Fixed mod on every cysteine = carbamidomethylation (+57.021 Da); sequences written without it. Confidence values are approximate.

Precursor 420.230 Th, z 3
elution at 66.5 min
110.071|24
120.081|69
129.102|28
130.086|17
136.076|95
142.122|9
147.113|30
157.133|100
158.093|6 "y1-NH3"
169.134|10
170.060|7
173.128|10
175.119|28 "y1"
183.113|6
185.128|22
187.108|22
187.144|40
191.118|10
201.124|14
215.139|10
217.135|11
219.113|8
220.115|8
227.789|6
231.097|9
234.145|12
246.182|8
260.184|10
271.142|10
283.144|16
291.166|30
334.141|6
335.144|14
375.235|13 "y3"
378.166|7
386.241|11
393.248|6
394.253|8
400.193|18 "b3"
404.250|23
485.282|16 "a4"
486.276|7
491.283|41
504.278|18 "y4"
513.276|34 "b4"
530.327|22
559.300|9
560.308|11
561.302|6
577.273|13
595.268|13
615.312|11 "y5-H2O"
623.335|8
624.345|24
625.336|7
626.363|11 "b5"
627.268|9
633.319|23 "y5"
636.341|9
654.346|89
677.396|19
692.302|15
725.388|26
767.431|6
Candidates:
1. NREILEESLR, fairly confident, 90%
Modifications: none
Chemical formula: C52H91N17O19
Monoisotopic mass: 1257.6677 Da
Intensity explained: 14%
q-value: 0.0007
Stretches of unproven order: N1-E3, S8-L9

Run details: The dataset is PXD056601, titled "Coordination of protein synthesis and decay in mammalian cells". Sample species: Mus musculus. The sample was digested using trypsin. Acquired on Orbitrap Exploris 480 with HCD.